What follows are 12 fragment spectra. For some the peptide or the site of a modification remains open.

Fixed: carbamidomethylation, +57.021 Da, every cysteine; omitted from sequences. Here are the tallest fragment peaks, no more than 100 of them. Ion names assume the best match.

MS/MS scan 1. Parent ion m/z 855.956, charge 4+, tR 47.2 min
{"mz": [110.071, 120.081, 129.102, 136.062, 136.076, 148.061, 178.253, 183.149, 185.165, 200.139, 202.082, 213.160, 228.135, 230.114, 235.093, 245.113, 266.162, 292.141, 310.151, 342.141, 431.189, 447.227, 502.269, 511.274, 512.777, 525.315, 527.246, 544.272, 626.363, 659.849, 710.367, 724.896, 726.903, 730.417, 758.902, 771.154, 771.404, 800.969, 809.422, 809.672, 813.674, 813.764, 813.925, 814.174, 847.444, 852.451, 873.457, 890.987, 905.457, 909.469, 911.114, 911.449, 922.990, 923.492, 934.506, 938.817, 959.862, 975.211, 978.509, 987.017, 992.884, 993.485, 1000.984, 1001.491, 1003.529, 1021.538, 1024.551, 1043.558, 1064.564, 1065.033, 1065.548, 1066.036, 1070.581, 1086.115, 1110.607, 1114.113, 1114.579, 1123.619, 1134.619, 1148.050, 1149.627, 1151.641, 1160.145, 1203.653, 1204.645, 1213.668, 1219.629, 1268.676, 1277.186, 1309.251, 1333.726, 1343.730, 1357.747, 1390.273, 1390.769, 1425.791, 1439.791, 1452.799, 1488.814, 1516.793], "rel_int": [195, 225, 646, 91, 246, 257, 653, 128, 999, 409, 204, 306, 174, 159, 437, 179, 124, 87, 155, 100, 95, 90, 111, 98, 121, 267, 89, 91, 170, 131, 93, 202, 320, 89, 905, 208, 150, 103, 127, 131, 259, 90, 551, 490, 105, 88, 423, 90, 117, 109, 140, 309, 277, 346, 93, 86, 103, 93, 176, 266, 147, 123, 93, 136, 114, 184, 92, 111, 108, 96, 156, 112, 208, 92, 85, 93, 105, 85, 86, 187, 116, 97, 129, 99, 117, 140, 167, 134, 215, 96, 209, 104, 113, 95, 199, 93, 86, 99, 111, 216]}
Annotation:
ion	m/z
F immonium	120.081
b9-H2O++	502.269
b9++	511.274
y5	525.315
y6	626.363
y12++	659.849
y13++	710.367
b13++	724.896
y14-CH4SO++	726.903
b6	730.417
y14++	758.902
y15-H2O++	813.925
y16++	873.457
y17-CH4SO++	890.987
y17++	922.990
y17++ 13C	923.492
b8	934.506
y18-NH3++	978.509
y18++	987.017
b9-H2O	1003.529
b9	1021.538
y19++	1043.558
b10	1134.619
b11-H2O	1203.653
y11	1219.629
y14-CH4SO	1452.799
y14	1516.793
Call: M(ox)LKLLDFGSLSNLQVTQPTVGM(ox)NFKTPRGPV (confidence 0.90)

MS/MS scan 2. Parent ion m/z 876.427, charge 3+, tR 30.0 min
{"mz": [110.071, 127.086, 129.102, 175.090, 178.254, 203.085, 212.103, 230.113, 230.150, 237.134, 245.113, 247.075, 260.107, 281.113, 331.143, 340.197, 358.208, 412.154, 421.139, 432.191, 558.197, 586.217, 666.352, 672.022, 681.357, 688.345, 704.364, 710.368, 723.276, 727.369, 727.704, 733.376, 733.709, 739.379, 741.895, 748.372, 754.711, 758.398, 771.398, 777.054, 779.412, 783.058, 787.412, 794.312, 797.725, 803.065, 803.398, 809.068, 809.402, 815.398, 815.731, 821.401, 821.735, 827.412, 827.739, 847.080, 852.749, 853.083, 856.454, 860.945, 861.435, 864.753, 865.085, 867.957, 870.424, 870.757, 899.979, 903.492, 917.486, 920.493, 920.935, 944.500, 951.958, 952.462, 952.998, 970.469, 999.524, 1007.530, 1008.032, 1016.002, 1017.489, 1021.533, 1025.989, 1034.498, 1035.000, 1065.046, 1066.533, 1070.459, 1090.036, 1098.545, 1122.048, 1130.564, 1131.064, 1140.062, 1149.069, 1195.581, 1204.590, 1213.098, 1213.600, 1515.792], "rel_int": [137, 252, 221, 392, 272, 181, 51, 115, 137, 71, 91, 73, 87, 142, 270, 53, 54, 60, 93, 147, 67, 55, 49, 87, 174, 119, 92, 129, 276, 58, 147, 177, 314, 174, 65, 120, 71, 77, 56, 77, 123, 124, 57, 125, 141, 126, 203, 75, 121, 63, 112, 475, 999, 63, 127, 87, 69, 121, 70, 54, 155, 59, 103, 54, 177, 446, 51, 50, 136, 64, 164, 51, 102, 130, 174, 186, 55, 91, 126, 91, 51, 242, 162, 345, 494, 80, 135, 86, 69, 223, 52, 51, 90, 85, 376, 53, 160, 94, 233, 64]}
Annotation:
ion	m/z
H immonium	110.071
a2	175.090
b2	203.085
y2	281.113
b3	331.143
internal QTK-H2O	340.197
internal QTK	358.208
y3	412.154
internal SSMD	421.139
b4	432.191
y5	586.217
b6	688.345
y6	723.276
b14++	779.412
b7	787.412
y7	794.312
y21+++	809.068
y21+++ 13C	809.402
y22+++	852.749
y22+++ 13C	853.083
b15++	860.945
parent-H2O+++	870.424
parent-NH3+++	870.757
b16++	917.486
y16++	920.935
b17++	952.998
y17++	970.469
b18++	1021.533
y18-NH3++	1025.989
y18++	1034.498
y18++ 13C	1035.000
b19++	1065.046
y9	1070.459
y19-NH3++	1090.036
y19++	1098.545
y20-H2O++	1140.062
y20++	1149.069
y21-NH3++	1204.590
y21++	1213.098
y21++ 13C	1213.600
Call: AMQTKQVSNIGRKDYLAHSSMDF (confidence 0.99)

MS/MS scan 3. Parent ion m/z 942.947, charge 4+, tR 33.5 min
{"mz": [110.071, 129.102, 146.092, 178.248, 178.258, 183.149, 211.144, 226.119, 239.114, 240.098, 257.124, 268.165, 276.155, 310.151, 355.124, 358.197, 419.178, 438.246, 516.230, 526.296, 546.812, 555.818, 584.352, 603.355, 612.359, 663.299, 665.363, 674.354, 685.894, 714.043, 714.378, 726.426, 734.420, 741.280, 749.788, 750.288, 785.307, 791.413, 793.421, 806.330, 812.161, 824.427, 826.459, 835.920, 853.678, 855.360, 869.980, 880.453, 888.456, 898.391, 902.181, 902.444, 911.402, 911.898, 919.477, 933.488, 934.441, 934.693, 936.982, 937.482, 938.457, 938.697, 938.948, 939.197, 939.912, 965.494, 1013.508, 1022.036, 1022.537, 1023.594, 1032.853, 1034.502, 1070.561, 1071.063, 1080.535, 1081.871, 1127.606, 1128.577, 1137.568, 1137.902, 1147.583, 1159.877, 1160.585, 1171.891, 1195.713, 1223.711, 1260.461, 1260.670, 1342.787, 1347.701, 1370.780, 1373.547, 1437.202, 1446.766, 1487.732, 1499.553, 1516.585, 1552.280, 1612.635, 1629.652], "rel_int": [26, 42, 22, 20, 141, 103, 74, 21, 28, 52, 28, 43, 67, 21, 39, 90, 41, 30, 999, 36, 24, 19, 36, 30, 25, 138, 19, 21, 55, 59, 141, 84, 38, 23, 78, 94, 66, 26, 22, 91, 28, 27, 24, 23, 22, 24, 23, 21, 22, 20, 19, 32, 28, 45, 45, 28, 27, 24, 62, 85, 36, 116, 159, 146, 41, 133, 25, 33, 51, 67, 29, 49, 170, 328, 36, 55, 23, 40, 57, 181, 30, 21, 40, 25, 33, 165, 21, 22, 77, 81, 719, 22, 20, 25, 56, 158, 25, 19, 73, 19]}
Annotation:
ion	m/z
H immonium	110.071
b2-H2O	239.114
b2-NH3	240.098
b2	257.124
internal PLG	268.165
y2	276.155
b3-NH3	355.124
y4	526.296
y11++	674.354
y19+++	714.043
y19+++ 13C	714.378
b14-H2O++	749.788
b14-H2O++ 13C	750.288
y6	791.413
b15-H2O++	806.330
y14++	824.427
y15++	888.456
y7-NH3	902.444
b17-H2O++	911.402
b17-NH3++	911.898
y7	919.477
y16++	936.982
y16++ 13C	937.482
parent-NH3++++	938.697
parent-NH3++++ 13C	938.948
parent-NH3++++ 13C2	939.197
b18-H2O++	939.912
y17++	965.494
y18++	1022.036
y18++ 13C	1022.537
y8	1034.502
y19++	1070.561
y19++ 13C	1071.063
y9	1147.583
y10	1260.670
y11	1347.701
y12	1446.766
b14-NH3	1499.553
b14	1516.585
b15-NH3	1612.635
b15	1629.652
Call: QQDSGSEPRGDEDDIPLGPQSNVSLLDQHQHLKE (confidence 0.99)

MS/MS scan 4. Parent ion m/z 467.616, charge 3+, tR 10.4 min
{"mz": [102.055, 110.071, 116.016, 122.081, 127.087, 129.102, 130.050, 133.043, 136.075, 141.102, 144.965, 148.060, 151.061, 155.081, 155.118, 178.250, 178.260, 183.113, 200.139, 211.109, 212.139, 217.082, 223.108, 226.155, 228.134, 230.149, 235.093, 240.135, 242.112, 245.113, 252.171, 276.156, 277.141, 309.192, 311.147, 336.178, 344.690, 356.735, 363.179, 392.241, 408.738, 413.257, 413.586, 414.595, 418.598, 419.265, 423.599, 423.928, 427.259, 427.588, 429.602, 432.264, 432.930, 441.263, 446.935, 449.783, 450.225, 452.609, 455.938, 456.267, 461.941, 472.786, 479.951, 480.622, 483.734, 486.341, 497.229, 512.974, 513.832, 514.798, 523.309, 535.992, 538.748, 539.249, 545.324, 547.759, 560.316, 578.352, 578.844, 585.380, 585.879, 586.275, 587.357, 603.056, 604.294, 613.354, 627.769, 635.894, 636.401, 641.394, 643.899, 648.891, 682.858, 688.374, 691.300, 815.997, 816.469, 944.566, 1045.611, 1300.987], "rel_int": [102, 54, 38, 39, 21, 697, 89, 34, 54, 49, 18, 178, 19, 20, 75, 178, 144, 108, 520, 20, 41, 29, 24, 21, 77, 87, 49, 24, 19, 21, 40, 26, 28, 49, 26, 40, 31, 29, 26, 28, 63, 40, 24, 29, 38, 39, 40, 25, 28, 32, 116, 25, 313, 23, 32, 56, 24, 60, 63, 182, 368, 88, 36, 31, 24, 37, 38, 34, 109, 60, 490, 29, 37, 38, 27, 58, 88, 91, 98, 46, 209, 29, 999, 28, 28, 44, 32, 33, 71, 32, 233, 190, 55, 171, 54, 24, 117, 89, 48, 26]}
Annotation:
ion	m/z
E immonium	102.055
y1-H2O	130.050
y1	148.060
a2	200.139
b2-NH3	211.109
internal KT-H2O	212.139
b2	228.134
internal KT	230.149
y2	276.156
y5-NH3++	336.178
y5++	344.690
y6++	408.738
y10+++	429.602
parent-NH3+++	461.941
y7++	472.786
internal KTKK	486.341
y8-NH3++	514.798
y8++	523.309
y4	560.316
y9-H2O++	578.352
y9-NH3++	578.844
y9++	587.357
y10++	643.899
y5	688.374
y6	816.469
y7	944.566
y8	1045.611
Call: NLKTKKQQRKE (confidence 0.99)

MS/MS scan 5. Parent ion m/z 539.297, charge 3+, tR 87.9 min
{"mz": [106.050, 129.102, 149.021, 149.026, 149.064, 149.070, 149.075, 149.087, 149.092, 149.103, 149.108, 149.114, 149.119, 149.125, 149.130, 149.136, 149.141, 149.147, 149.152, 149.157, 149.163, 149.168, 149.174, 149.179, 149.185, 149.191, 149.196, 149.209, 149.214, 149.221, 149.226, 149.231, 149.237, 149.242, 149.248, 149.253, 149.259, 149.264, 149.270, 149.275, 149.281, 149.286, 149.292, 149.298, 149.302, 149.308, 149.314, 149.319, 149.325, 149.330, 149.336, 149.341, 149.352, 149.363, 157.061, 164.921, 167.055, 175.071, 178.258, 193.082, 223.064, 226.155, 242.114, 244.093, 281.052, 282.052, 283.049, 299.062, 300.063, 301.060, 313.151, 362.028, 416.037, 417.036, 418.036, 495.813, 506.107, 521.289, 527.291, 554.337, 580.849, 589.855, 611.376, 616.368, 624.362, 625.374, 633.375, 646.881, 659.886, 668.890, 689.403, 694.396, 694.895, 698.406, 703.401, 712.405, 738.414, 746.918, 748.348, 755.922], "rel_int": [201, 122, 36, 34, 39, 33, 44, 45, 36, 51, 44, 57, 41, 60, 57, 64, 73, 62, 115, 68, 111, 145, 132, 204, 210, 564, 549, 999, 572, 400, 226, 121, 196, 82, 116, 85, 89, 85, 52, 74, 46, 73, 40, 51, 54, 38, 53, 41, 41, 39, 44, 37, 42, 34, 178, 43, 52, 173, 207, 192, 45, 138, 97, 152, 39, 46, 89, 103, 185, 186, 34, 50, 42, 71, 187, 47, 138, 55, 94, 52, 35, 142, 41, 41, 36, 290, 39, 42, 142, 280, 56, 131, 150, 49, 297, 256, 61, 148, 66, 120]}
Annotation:
ion	m/z
y1	106.050
y2-H2O	175.071
y2	193.082
b3-H2O	242.114
b11++	554.337
b12-H2O++	580.849
b12++	589.855
b13-H2O++	616.368
b13++	625.374
b14-H2O++	659.886
b14++	668.890
b15-H2O++	703.401
b15++	712.405
b16-H2O++	746.918
b16++	755.922
Call: GTTPKPKRAAVAASSSS (confidence 0.90)

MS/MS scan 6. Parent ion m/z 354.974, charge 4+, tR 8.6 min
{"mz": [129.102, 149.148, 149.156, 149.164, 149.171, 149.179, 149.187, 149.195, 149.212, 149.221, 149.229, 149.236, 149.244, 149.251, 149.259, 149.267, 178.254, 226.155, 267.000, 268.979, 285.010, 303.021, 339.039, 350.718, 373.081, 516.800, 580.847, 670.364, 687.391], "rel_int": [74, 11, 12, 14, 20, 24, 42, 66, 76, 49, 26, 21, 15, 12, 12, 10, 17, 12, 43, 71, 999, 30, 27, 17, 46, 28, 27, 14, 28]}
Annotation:
ion	m/z
b2++	129.102
parent-NH3++++	350.718
y8++	516.800
y9++	580.847
Call: KKKTSRKQRKE (confidence 0.60)

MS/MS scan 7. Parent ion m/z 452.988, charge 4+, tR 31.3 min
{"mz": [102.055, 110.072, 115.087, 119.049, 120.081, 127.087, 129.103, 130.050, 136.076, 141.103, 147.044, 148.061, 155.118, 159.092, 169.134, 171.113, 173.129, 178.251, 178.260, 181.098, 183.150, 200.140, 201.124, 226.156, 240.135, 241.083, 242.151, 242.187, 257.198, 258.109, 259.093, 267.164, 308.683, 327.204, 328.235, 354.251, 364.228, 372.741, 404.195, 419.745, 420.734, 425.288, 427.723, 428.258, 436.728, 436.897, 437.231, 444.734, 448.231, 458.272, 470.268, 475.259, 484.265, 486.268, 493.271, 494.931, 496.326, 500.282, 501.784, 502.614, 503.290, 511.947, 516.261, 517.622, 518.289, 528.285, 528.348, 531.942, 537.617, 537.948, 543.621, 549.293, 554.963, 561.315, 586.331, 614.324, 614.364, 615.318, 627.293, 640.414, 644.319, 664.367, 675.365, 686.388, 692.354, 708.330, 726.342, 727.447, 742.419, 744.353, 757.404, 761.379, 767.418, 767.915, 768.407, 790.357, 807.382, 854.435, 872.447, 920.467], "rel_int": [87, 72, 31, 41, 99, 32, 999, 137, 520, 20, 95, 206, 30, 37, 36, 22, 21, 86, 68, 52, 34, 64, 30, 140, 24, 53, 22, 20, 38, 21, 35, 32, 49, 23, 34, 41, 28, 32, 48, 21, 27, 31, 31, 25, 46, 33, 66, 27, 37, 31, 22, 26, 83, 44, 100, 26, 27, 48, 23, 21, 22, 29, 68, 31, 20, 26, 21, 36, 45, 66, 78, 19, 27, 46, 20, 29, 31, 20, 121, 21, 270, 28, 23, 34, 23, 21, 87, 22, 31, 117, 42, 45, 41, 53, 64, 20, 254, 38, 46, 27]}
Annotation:
ion	m/z
E immonium	102.055
y1-H2O	130.050
Y immonium	136.076
y1	148.061
y2-H2O	258.109
y2-NH3	259.093
b6++	404.195
y7-NH3++	436.728
b3	448.231
internal SRLE	486.268
y8-NH3++	493.271
y8++	501.784
b12+++	511.947
internal RLMD	516.261
y13+++	549.293
b4	561.315
b5	692.354
y6-NH3	744.353
y6	761.379
b12++	767.418
b12++ 13C	767.915
b6-NH3	790.357
b6	807.382
y7-NH3	872.447
b7	920.467
Call: YQRLMDIKSRLEQE (confidence 0.99)

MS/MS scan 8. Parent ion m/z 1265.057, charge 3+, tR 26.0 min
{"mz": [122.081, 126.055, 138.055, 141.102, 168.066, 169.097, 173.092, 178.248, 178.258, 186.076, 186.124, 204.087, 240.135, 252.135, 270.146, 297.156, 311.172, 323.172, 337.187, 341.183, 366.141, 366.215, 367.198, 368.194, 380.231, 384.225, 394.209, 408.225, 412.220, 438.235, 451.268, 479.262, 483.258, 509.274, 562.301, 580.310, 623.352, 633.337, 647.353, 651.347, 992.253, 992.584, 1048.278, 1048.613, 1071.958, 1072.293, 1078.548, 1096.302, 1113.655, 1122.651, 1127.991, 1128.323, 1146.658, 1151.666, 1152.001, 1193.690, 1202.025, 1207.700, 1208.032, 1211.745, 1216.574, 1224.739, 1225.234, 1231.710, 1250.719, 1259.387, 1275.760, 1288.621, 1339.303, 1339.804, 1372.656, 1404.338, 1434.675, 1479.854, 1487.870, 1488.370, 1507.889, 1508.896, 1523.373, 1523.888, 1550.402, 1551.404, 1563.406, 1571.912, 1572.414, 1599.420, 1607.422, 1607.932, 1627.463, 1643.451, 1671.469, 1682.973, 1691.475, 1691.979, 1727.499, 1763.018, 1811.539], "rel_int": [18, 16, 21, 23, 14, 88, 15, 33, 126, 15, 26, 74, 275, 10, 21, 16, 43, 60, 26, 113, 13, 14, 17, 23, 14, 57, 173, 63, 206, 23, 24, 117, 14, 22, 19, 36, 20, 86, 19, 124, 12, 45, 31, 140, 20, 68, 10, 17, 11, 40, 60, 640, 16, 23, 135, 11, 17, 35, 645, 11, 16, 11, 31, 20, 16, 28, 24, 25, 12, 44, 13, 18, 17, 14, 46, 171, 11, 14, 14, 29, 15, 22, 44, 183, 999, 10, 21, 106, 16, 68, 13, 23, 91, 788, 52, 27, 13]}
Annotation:
ion	m/z
b2	173.092
b3-H2O	252.135
b3	270.146
b4-H2O	323.172
b4	341.183
a5	384.225
b5-H2O	394.209
b5	412.220
b6	509.274
b7-H2O	562.301
b7	580.310
a8	623.352
b8-H2O	633.337
b8	651.347
y37+++	1207.700
y24++	1224.739
parent-NH3+++	1259.387
y26++	1339.303
y29++	1487.870
y30++	1523.373
y31-NH3++	1563.406
y31++	1571.912
y32++	1607.422
y34-NH3++	1682.973
y34++	1691.475
Call: TAPAAPAAPAPAEKTPVKKKARKSAGAAKRKASGPPVSE (confidence 0.90)

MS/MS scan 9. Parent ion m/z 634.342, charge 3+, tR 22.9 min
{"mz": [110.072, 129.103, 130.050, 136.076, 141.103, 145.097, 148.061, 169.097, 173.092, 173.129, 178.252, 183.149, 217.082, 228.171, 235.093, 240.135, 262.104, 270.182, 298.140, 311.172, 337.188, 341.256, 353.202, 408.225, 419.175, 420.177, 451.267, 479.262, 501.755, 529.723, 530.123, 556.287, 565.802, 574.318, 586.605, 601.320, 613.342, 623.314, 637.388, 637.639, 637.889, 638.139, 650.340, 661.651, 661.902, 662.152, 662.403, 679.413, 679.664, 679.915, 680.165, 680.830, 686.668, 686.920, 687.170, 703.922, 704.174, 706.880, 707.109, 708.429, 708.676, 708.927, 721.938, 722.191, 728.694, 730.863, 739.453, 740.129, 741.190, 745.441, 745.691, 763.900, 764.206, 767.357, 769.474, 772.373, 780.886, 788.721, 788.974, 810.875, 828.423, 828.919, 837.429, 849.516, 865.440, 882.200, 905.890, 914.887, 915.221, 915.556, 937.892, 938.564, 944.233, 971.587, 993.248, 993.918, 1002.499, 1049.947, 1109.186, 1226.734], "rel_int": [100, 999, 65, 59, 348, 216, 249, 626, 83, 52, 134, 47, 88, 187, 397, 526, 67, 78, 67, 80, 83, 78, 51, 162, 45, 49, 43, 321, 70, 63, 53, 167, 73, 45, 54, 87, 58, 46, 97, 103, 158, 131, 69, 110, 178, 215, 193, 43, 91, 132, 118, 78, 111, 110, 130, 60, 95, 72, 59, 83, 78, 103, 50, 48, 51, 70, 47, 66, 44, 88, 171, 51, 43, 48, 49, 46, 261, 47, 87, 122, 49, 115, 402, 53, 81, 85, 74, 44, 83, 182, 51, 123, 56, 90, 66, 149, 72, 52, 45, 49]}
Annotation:
ion	m/z
H immonium	110.072
y1-H2O	130.050
Y immonium	136.076
y1	148.061
b2	228.171
y2	262.104
b3	341.256
y8++	501.755
y9++	565.802
y5	574.318
y15+++	601.320
y10++	623.314
y11++	680.830
y13-NH3++	772.373
y13++	780.886
y14-H2O++	828.423
y14-NH3++	828.919
y14++	837.429
y7	865.440
y8	1002.499
Call: VKITVDDKHYQKALNE (confidence 0.99)

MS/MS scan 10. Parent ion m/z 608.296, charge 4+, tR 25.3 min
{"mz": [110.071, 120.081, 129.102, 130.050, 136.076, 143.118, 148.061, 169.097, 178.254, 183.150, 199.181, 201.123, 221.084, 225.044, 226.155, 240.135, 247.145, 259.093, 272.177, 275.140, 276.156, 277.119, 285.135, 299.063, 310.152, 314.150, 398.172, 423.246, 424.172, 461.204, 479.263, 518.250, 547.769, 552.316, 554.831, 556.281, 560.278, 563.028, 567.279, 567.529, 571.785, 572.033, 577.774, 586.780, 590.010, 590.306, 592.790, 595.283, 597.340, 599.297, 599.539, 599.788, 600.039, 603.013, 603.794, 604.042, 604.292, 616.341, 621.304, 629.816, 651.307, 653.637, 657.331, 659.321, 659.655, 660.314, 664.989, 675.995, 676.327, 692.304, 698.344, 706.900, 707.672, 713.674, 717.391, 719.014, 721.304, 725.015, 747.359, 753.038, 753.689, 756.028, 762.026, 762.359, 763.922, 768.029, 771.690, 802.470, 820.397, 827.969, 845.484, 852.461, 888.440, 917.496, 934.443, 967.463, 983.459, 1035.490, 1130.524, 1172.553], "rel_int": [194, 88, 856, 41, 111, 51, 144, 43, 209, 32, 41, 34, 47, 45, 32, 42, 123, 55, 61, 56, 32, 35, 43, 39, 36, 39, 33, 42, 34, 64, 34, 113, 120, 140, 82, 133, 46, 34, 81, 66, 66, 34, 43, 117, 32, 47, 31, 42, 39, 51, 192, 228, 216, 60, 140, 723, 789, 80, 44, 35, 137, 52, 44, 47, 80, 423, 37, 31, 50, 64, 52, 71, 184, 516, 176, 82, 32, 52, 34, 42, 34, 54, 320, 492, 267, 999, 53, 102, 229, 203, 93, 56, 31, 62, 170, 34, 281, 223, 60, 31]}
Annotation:
ion	m/z
H immonium	110.071
F immonium	120.081
y1-H2O	130.050
Y immonium	136.076
y1	148.061
y2-H2O	259.093
b2-NH3	275.140
internal FH	285.135
y8++	518.250
b9-NH3++	547.769
b4	556.281
y9-H2O++	577.774
y9++	586.780
parent-H2O++++	603.794
parent-NH3++++	604.042
parent-NH3++++ 13C	604.292
b10-NH3++	621.304
b10++	629.816
y10-H2O++	651.307
y16+++	659.321
y16+++ 13C	659.655
y10++	660.314
y5	692.304
b11++	698.344
y17+++	713.674
y18+++	768.029
y6	820.397
y7	934.443
y8	1035.490
y9	1172.553
Call: KYYTRLGNDFHTNKRVCEE (confidence 0.99)

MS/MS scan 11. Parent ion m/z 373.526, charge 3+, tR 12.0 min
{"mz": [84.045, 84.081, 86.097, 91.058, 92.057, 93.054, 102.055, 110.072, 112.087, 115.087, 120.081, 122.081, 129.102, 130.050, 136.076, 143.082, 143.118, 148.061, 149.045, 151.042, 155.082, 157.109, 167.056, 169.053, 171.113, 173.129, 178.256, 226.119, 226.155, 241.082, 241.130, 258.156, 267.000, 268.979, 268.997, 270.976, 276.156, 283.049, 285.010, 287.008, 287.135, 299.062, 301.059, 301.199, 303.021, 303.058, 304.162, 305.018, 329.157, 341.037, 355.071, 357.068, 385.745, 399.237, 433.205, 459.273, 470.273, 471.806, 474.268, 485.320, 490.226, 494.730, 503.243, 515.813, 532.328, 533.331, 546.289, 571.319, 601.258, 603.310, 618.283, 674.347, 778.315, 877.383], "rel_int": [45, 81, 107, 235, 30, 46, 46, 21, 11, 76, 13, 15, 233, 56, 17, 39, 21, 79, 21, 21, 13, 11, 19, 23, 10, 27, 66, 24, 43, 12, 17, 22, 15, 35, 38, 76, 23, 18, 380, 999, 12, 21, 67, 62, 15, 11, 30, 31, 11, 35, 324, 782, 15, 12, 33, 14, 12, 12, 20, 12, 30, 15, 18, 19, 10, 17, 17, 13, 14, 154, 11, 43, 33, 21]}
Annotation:
ion	m/z
E-H2O immonium	84.045
K-NH3 immonium	84.081
L/I immonium	86.097
E immonium	102.055
R-NH3 immonium	112.087
y1-H2O	130.050
y1	148.061
y2-NH3	287.135
y2	304.162
y3	433.205
y4	490.226
y8-NH3++	494.730
y8++	503.243
y5-NH3	601.258
y5	618.283
y6	778.315
y7	877.383
Call: IKVCQGERE (confidence 0.90)

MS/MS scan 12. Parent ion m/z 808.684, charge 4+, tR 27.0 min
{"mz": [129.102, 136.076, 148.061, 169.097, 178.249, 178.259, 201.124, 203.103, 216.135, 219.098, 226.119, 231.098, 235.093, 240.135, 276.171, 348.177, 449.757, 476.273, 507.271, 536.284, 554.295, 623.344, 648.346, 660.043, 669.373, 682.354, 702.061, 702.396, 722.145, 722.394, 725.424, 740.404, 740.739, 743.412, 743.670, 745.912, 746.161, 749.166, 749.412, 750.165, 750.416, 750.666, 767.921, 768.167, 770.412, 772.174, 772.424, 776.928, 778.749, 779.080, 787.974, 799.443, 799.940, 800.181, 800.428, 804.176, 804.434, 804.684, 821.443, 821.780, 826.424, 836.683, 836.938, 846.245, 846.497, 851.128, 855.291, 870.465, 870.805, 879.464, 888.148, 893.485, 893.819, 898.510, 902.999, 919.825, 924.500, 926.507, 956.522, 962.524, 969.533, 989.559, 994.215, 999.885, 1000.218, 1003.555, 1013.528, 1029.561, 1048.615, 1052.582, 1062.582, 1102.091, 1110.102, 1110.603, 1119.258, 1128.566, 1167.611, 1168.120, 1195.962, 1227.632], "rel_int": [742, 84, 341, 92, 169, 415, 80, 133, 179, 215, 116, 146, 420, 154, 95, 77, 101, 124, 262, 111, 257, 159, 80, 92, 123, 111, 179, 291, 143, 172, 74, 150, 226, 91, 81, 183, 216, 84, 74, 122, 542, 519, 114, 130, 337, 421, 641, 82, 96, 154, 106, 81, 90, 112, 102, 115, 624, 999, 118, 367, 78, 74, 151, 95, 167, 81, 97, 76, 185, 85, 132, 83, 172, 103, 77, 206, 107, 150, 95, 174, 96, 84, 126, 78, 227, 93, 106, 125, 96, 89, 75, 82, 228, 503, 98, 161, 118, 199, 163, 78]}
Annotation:
ion	m/z
y1	148.061
y2	235.093
y3	348.177
y7++	449.757
y4	476.273
y8++	507.271
b5-H2O	536.284
b5	554.295
y5	623.344
b6	682.354
b19+++	702.061
b19+++ 13C	702.396
b20+++	740.404
b20+++ 13C	740.739
y6	770.412
b21+++	778.749
b21+++ 13C	779.080
parent-H2O++++	804.176
parent-NH3++++	804.434
parent-NH3++++ 13C	804.684
b22+++	821.443
b23+++	870.465
b23+++ 13C	870.805
y23+++	893.485
y23+++ 13C	893.819
y7	898.510
b16++	902.999
b8	924.500
y24+++	926.507
y16++	969.533
b26+++	999.885
b26+++ 13C	1000.218
y8	1013.528
b19++	1052.582
b20++	1110.102
b20++ 13C	1110.603
y9	1128.566
b21++	1167.611
b21++ 13C	1168.120
y10	1227.632
Call: (pyro)-QQSKVQNKGQGKPREKSIVDDKFFKLSE (confidence 0.99)

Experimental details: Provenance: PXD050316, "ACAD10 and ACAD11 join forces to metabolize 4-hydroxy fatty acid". The sample under study is from Homo sapiens. HA/SBP-tagged ACAD10 affinity-purified from HepG2 lysate with anti-HA or streptavidin beads; S-Trap digestion with trypsin/LysC; nano-LC reversed-phase C18 gradient; Orbitrap Fusion Lumos DDA with HCD, Orbitrap MS1/MS2; Proteome Discoverer Sequest search. Recorded for this sample: material: cell lysate affinity pull-down; extract: anti-HA pull-down. The spectra come from Orbitrap Fusion Lumos, and fragmentation was by HCD.